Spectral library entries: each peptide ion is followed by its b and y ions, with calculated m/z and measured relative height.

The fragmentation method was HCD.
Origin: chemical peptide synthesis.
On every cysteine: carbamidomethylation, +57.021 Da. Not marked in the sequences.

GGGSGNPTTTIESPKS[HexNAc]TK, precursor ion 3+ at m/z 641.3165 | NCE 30
{115.050, 28} b2
{147.113, 20} y1
{172.072, 32} b3
{248.160, 27} y2
{259.104, 73} b4
{316.125, 53} b5
{430.168, 100} b6
{527.221, 23} b7
{546.793, 8} y8²⁺
{628.269, 26} b8
{729.316, 23} b9
{746.891, 9} y12²⁺
{803.912, 19} y13²⁺
{830.364, 12} b10
{832.423, 12} y14²⁺
{943.448, 15} b11
{1072.491, 25} b12
{1092.578, 54} y8
{1159.523, 7} b13
{1193.626, 34} y9

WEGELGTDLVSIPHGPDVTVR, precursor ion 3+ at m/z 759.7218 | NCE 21
{316.129, 36} b2
{489.262, 16} y9²⁺
{502.193, 12} b4
{545.804, 4} y10²⁺
{589.330, 12} y5
{615.277, 8} b5
{638.854, 8} y12²⁺
{695.396, 4} y13²⁺
{743.405, 4} y7
{752.910, 4} y14²⁺
{803.433, 8} y15²⁺
{831.944, 56} y16²⁺
{888.486, 32} y17²⁺
{953.007, 4} y18²⁺
{977.516, 16} y9
{981.518, 100} y19²⁺
{1046.039, 12} y20²⁺
{1177.632, 4} y11

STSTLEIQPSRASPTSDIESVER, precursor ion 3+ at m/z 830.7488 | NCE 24
{175.119, 8} y1
{189.087, 12} b2
{377.167, 3} b4
{490.262, 8} y4
{566.778, 18} y10²⁺
{619.305, 17} y5
{636.333, 3} b12²⁺
{679.849, 6} b13²⁺
{723.863, 2} y13²⁺
{732.389, 13} y6
{815.905, 100} y15²⁺
{822.415, 9} b16²⁺
{847.416, 3} y7
{860.436, 5} b8
{879.929, 64} b17²⁺
{934.448, 5} y8
{936.477, 69} y17²⁺
{1000.992, 80} b19²⁺
{1035.495, 4} y9
{1057.540, 29} y19²⁺
{1108.064, 13} y20²⁺
{1132.548, 21} y10
{1151.580, 25} y21²⁺
{1219.580, 3} y11
{1358.691, 4} b13

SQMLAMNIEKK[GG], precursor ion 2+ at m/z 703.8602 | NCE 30
{216.098, 100} b2
{261.156, 13} y1
{347.138, 54} b3
{389.251, 29} y2
{460.222, 10} b4
{518.293, 21} y3
{531.260, 9} b5
{596.315, 3} y9²⁺
{631.377, 13} y4
{662.300, 3} b6
{745.420, 29} y5
{776.343, 1} b7
{876.461, 42} y6
{889.427, 3} b8
{947.498, 67} y7
{1060.582, 34} y8
{1191.622, 28} y9

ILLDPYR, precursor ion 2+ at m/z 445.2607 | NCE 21
{227.175, 60} b2
{332.177, 2} y5²⁺
{340.259, 4} b3
{388.719, 4} y6²⁺
{435.235, 31} y3
{455.286, 4} b4
{550.262, 23} y4
{663.346, 100} y5
{776.430, 15} y6

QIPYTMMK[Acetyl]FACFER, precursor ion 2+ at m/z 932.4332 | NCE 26
{175.119, 4} y1
{242.150, 16} b2
{451.230, 3} y3
{565.760, 3} y8²⁺
{611.261, 10} y4
{682.298, 11} y5
{811.862, 100} y12²⁺
{829.366, 23} y6
{999.472, 18} y7
{1130.512, 19} y8
{1261.553, 21} y9
{1362.600, 22} y10
{1525.664, 3} y11
{1622.716, 61} y12

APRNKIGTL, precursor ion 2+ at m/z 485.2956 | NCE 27
{132.102, 14} y1
{169.097, 3} b2
{233.150, 27} y2
{284.172, 3} b5²⁺
{290.171, 18} y3
{325.198, 4} b3
{340.714, 19} b6²⁺
{369.224, 16} b7²⁺
{401.251, 4} y7²⁺
{403.255, 5} y4
{419.748, 100} b8²⁺
{439.241, 4} b4
{449.777, 23} y8²⁺
{531.350, 3} y5
{567.336, 36} b5
{645.393, 4} y6
{680.420, 67} b6
{737.442, 27} b7
{801.494, 3} y7
{838.489, 3} b8
{898.547, 3} y8

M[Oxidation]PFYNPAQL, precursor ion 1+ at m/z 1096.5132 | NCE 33
{245.095, 60} b2
{260.160, 34} y2
{331.198, 12} y3
{392.164, 74} b3
{428.250, 100} y4
{542.293, 16} y5
{555.227, 29} b4
{669.270, 43} b5
{705.357, 3} y6
{766.323, 5} b6
{837.360, 4} b7
{965.419, 3} b8

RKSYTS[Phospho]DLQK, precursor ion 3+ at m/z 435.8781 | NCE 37
{147.113, 100} y1
{275.171, 24} y2
{285.203, 36} b2
{372.235, 34} b3
{388.255, 33} y3
{459.689, 20} b7²⁺
{503.282, 15} y4
{535.299, 43} b4

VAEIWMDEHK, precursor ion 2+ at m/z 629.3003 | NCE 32
{147.113, 16} y1
{171.113, 62} b2
{284.172, 22} y2
{300.155, 75} b3
{413.214, 18} y3
{528.241, 20} y4
{579.766, 7} y9²⁺
{659.282, 40} y5
{845.361, 100} y6
{958.445, 35} y7
{1087.488, 38} y8
{1158.525, 18} y9

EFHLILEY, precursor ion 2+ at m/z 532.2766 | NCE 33
{182.081, 100} y1
{414.177, 54} b3
{527.261, 72} b4
{640.345, 59} b5
{753.429, 25} b6
{882.472, 11} b7

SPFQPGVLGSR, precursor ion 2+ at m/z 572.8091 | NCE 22
{185.092, 9} b2
{319.172, 4} y3
{332.160, 11} b3
{343.203, 4} y7²⁺
{407.233, 3} y8²⁺
{432.257, 4} y4
{460.219, 52} b4
{480.767, 9} y9²⁺
{529.293, 12} y10²⁺
{557.272, 1} b5
{588.346, 4} y6
{685.399, 100} y7
{713.362, 2} b7
{813.458, 10} y8
{826.446, 1} b8
{960.526, 8} y9